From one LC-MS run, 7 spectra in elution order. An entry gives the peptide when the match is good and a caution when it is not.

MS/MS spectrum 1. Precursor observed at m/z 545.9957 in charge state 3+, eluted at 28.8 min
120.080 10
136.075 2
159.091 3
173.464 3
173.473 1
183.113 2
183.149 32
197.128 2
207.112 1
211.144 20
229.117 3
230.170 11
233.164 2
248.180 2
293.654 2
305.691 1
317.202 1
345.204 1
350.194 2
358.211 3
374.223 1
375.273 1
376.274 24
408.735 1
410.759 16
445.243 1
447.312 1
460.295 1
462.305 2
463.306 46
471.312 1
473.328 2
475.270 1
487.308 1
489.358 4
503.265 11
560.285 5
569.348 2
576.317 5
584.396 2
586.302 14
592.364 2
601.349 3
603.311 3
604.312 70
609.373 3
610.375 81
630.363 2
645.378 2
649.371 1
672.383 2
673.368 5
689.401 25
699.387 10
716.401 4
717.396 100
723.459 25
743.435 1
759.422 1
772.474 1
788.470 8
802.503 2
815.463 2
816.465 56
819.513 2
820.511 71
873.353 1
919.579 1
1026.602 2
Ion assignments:
* 376.27 = y1
* 463.31 = y2
* 610.38 = y3
* 305.69 = y3^2
* 723.46 = y4
* 820.51 = y5
* 410.76 = y5^2
* 919.58 = y6
* 460.30 = y6^2
* 317.20 = b1
* 374.22 = b2
* 503.27 = b3
* 604.31 = b4
* 717.40 = b5
* 816.47 = b6
* 1026.60 = b8
* 592.36 = y3-H2O
* 802.50 = y5-H2O
* 586.30 = b4-H2O
* 699.39 = b5-H2O
* 475.27 = a3
* 576.32 = a4
* 689.40 = a5
* 788.47 = a6
* 183.15 = internal PL-CO
* 197.13 = internal VP
* 211.14 = internal PL
* 358.21 = internal PLF
* 445.24 = internal PLFS
* 120.08 = imm. F
* 230.17 = whole tag
Best candidate: (+229.16)-SGETIVPLFSK(+229.16) (very high)
Theoretical neutral mass: 1634.9649 Da | Measured neutral mass: 1634.965 Da | Order not shown by the fragments: none

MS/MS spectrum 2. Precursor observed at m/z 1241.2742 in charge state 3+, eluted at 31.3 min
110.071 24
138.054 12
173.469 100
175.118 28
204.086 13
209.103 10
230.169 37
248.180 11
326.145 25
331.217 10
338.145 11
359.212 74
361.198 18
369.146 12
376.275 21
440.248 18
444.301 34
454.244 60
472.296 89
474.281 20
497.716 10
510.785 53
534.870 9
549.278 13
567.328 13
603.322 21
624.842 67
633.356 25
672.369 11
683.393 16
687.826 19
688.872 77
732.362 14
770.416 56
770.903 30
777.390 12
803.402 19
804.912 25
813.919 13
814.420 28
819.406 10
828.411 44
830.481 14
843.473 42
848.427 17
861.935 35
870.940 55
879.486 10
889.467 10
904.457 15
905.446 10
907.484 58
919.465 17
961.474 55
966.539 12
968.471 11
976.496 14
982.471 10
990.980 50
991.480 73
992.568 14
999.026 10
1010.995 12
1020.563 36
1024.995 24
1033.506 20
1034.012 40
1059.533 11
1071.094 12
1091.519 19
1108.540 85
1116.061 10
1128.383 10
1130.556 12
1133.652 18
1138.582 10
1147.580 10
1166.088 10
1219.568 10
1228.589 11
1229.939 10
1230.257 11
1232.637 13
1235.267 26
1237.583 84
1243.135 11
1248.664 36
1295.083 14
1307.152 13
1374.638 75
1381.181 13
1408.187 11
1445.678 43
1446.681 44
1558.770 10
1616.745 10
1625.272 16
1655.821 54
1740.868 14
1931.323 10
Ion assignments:
* 175.12 = y1
* 361.20 = y2
* 474.28 = y3
* 603.32 = y4
* 732.36 = y5
* 803.40 = y6
* 904.46 = y7
* 961.47 = y8
* 1108.54 = y9
* 1237.58 = y10
* 1374.64 = y11
* 687.83 = y11^2
* 1445.68 = y12
* 1558.77 = y13
* 1655.82 = y14
* 828.41 = y14^2
* 991.48 = y17^2
* 1295.08 = y22^2
* 359.21 = b1
* 472.30 = b2
* 683.39 = b4
* 770.42 = b5
* 907.48 = b6
* 454.24 = b6^2
* 1020.56 = b7
* 510.79 = b7^2
* 1133.65 = b8
* 567.33 = b8^2
* 1248.66 = b9
* 624.84 = b9^2
* 688.87 = b10^2
* 813.92 = b12^2
* 1740.87 = b13
* 870.94 = b13^2
* 919.47 = b14^2
* 976.50 = b15^2
* 1034.01 = b16^2
* 1381.18 = b22^2
* 1091.52 = y9-NH3
* 1219.57 = y10-H2O
* 819.41 = y14-H2O^2
* 982.47 = y17-H2O^2
* 1616.75 = y28-H2O^2
* 889.47 = b6-H2O
* 804.91 = b12-H2O^2
* 861.94 = b13-H2O^2
* 1025.00 = b16-H2O^2
* 1130.56 = b18-NH3^2
* 1166.09 = b19-NH3^2
* 331.22 = a1
* 444.30 = a2
* 879.49 = a6
* 992.57 = a7
* 1235.27 = parent-H2O^3
* 209.10 = internal AH
* 326.15 = internal NPN
* 338.15 = internal AHE
* 549.28 = internal PNSHI
* 110.07 = imm. H
* 230.17 = whole tag
* 1446.68 = y12 isotope
Best candidate: (+229.16)-EIPNSHILDQYSNPNN(+0.98)PLAHEFGTAEEIWR (low); alternatively (+229.16)-EIPNSHILDQYSNPNNPLAHEFGTAEEIWR selected as M+1 (low)
Measured neutral mass: 3720.801 Da

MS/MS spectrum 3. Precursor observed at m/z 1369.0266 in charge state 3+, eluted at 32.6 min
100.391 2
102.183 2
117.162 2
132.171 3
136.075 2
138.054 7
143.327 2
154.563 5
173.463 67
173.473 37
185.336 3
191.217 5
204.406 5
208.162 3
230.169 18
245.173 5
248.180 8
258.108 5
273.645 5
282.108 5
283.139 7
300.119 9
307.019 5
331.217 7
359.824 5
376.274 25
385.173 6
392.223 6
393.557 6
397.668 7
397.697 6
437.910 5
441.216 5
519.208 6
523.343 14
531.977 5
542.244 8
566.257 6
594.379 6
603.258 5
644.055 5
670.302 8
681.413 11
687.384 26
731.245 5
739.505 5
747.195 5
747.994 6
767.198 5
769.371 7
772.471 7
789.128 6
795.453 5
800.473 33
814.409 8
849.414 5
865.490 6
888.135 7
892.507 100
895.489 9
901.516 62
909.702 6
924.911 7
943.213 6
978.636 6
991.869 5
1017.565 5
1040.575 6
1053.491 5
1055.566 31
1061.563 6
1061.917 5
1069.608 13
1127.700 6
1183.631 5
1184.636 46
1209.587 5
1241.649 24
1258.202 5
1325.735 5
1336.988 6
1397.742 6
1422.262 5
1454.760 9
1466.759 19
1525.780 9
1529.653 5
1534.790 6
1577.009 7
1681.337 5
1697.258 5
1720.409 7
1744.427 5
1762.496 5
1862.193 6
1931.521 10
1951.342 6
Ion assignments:
* 376.27 = y1
* 523.34 = y2
* 594.38 = y3
* 681.41 = y4
* 795.45 = y5
* 892.51 = y6
* 1055.57 = y7
* 1241.65 = y8
* 1397.74 = y10
* 1454.76 = y11
* 331.22 = b1
* 687.38 = b4
* 800.47 = b5
* 901.52 = b6
* 1069.61 = b8
* 1184.64 = b9
* 1466.76 = b12
* 772.47 = a5
* 258.11 = internal EQ
* 282.11 = internal PDS-H2O
* 283.14 = internal PAN
* 300.12 = internal PDS
* 385.17 = internal TPAD
* 542.24 = internal PDSIE
* 566.26 = internal PADPAN
* 670.30 = internal PDSIEQ
* 136.08 = imm. Y
* 230.17 = whole tag
Best candidate: (+229.16)-TIENITPADPANPDSIEQVTNEAGGVWYPNSAFK(+229.16) selected as M+1 (high)
Theoretical neutral mass: 4103.0529 Da | Measured neutral mass: 4104.058 Da (M+1 peak) | Order not shown by the fragments: I2-N4, P7-A8, P10-N12, P13-A23, G25-V26

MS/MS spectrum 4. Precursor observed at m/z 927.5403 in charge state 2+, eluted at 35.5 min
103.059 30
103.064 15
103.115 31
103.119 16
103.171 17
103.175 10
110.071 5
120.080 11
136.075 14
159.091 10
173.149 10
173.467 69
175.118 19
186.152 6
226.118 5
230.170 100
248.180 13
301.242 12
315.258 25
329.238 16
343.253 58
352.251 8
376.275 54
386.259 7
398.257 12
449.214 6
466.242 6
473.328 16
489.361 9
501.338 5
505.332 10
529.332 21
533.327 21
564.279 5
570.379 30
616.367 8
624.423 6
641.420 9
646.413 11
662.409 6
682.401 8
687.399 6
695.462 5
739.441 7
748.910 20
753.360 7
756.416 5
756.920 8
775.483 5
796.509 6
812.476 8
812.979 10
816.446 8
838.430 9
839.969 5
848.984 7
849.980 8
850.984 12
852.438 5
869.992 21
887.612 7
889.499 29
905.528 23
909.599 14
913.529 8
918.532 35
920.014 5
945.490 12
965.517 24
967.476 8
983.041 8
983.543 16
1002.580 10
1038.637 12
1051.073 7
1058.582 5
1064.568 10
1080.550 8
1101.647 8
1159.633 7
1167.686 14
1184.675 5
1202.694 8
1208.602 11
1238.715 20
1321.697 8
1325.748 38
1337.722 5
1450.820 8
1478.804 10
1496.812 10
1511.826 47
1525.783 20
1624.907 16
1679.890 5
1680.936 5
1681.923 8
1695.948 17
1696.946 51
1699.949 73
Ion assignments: no assignments
Best candidate: unknown
Measured neutral mass: 1853.066 Da

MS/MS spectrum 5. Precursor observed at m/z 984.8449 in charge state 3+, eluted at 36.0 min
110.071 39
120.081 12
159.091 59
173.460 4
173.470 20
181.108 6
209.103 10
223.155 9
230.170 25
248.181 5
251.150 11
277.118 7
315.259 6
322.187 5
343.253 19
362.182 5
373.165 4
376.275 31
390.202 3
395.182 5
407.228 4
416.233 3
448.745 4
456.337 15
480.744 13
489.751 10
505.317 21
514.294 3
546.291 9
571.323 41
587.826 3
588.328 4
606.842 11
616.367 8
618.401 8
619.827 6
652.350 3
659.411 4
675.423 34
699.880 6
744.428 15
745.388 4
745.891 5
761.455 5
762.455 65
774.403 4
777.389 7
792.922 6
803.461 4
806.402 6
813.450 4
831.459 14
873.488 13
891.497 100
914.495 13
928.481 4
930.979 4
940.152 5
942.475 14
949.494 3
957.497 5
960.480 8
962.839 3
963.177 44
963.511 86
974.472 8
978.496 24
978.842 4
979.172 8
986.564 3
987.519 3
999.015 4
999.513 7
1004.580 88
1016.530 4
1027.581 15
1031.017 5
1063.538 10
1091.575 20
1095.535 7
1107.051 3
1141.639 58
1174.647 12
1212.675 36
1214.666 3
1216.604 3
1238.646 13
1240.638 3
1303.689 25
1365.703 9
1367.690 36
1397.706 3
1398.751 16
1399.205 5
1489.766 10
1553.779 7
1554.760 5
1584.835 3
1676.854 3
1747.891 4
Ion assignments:
* 376.28 = y1
* 505.32 = y2
* 618.40 = y3
* 675.42 = y4
* 762.46 = y5
* 891.50 = y6
* 1004.58 = y7
* 1141.64 = y8
* 571.32 = y8^2
* 1212.68 = y9
* 606.84 = y9^2
* 1398.75 = y10
* 699.88 = y10^2
* 1584.84 = y11
* 792.92 = y11^2
* 930.98 = y13^2
* 987.52 = y14^2
* 343.25 = b1
* 456.34 = b2
* 616.37 = b3
* 744.43 = b4
* 831.46 = b5
* 978.50 = b6
* 1091.58 = b7
* 1238.65 = b8
* 1367.69 = b9
* 1553.78 = b10
* 974.47 = b13^2
* 1031.02 = b14^2
* 1095.54 = b15^2
* 873.49 = y6-H2O
* 986.56 = y7-H2O
* 813.45 = b5-H2O
* 914.50 = b6-CH4SO
* 960.48 = b6-H2O
* 1027.58 = b7-CH4SO
* 1174.65 = b8-CH4SO
* 1303.69 = b9-CH4SO
* 1489.77 = b10-CH4SO
* 315.26 = a1
* 803.46 = a5
* 963.18 = parent-CH4SO^3
* 978.84 = parent-NH3^3
* 181.11 = internal AH-CO
* 209.10 = internal AH
* 223.16 = internal HL-CO
* 251.15 = internal HL
* 277.12 = internal FE
* 322.19 = internal AHL
* 373.17 = internal WW
* 390.20 = internal LFE
* 395.18 = internal WAH
* 110.07 = imm. H
* 120.08 = imm. F
* 159.09 = imm. W
* 230.17 = whole tag
* 963.51 = parent-CH4SO^3 isotope
* 979.17 = parent-NH3^3 isotope
Best candidate: (+229.16)-LIC(+57.02)QSM(+15.99)LFEWWAHLESGLEK(+229.16) selected as M+1 (very high)
Theoretical neutral mass: 2950.5127 Da | Measured neutral mass: 2951.513 Da (M+1 peak) | Order not shown by the fragments: none

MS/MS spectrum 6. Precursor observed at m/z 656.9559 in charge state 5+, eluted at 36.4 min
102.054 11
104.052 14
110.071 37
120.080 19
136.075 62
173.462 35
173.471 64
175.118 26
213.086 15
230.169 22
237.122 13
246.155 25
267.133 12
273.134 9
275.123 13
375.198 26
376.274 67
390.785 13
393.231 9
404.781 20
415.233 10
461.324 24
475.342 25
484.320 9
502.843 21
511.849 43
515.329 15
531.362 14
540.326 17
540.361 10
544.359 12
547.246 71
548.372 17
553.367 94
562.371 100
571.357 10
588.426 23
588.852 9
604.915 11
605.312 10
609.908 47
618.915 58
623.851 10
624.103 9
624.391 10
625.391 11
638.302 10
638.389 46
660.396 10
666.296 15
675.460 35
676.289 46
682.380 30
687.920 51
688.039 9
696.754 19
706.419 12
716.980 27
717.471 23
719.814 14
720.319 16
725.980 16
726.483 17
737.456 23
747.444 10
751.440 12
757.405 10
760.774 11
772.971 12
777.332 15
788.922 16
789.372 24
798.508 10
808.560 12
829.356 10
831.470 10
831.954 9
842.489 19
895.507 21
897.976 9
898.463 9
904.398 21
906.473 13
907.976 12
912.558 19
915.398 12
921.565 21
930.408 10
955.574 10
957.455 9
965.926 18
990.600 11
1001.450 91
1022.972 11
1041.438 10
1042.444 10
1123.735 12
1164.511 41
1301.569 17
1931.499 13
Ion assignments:
* 175.12 = y1
* 246.16 = y2
* 375.20 = y3
* 547.25 = y5
* 676.29 = y6
* 789.37 = y7
* 904.40 = y8
* 1001.45 = y9
* 1164.51 = y10
* 1301.57 = y11
* 719.81 = y12^2
* 777.33 = y13^2
* 915.40 = y15^2
* 965.93 = y16^2
* 808.56 = b5
* 404.78 = b5^2
* 461.32 = b6^2
* 511.85 = b7^2
* 1123.74 = b8
* 562.37 = b8^2
* 618.92 = b9^2
* 675.46 = b10^2
* 725.98 = b11^2
* 921.57 = b14^2
* 660.40 = b15^3
* 502.84 = b7-H2O^2
* 553.37 = b8-H2O^2
* 609.91 = b9-H2O^2
* 716.98 = b11-H2O^2
* 717.47 = b11-NH3^2
* 798.51 = b12-H2O^2
* 912.56 = b14-H2O^2
* 213.09 = internal PD
* 275.12 = internal HH
* 102.05 = imm. E
* 110.07 = imm. H
* 136.08 = imm. Y
* 230.17 = whole tag
* 720.32 = y12^2 isotope
* 726.48 = b11^2 isotope
Best candidate: (+229.16)-RVPIIITTILTYLDHHYPDLEGDEAR selected as M+1 (very high)
Theoretical neutral mass: 3278.7502 Da | Measured neutral mass: 3279.743 Da (M+1 peak) | Order not shown by the fragments: R1-I5, Y12-L13, G22-D23

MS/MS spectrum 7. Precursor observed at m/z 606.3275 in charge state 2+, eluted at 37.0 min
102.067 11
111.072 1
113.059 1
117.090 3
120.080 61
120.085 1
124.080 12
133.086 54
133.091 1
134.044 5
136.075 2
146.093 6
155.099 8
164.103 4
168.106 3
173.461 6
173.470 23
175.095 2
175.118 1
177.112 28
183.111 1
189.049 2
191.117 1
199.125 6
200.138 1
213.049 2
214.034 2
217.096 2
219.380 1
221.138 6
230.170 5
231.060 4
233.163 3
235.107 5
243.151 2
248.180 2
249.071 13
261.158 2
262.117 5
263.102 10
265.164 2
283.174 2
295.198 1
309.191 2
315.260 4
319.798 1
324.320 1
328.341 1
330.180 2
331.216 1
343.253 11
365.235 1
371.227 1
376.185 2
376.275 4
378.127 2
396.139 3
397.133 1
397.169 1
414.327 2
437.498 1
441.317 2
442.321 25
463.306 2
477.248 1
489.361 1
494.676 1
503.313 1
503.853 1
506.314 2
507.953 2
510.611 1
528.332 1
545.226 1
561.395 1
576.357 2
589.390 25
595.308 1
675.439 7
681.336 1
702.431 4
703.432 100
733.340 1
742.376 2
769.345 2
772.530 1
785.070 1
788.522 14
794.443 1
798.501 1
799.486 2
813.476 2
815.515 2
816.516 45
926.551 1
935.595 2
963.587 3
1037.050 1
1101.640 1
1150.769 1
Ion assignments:
* 134.04 = y1
* 249.07 = y2
* 396.14 = y3
* 343.25 = b1
* 442.32 = b2
* 589.39 = b3
* 703.43 = b4
* 816.52 = b5
* 963.59 = b6
* 231.06 = y2-H2O
* 378.13 = y3-H2O
* 798.50 = b5-H2O
* 799.49 = b5-NH3
* 315.26 = a1
* 414.33 = a2
* 561.40 = a3
* 675.44 = a4
* 788.52 = a5
* 935.60 = a6
* 233.16 = internal LF-CO
* 235.11 = internal FD-CO
* 261.16 = internal LF
* 262.12 = internal FN
* 263.10 = internal FD
* 376.19 = internal LFD
* 120.08 = imm. F
* 230.17 = whole tag
Best candidate: (+229.16)-IVFNLFDD (very high)
Theoretical neutral mass: 1210.6437 Da | Measured neutral mass: 1210.640 Da | Order not shown by the fragments: none

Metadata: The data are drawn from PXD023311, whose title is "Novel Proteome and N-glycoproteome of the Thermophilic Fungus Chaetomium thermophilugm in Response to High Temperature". Organism of origin: Thermochaetoides thermophila. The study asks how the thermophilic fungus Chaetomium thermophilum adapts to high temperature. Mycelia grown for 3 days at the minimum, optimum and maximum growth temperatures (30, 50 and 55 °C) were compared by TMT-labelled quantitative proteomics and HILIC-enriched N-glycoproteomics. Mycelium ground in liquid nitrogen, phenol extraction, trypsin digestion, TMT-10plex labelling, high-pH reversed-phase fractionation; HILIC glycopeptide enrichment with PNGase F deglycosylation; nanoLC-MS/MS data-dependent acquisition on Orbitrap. The sample: strain: CGMCC 3.17990; material: mycelium; medium: CCM medium; time: 3 days growth; temperature: 30, 50 and 55 °C mixed in one TMT set; fraction: 16. The protease used was trypsin. Precursors were fragmented using HCD; instrument: Q Exactive Plus.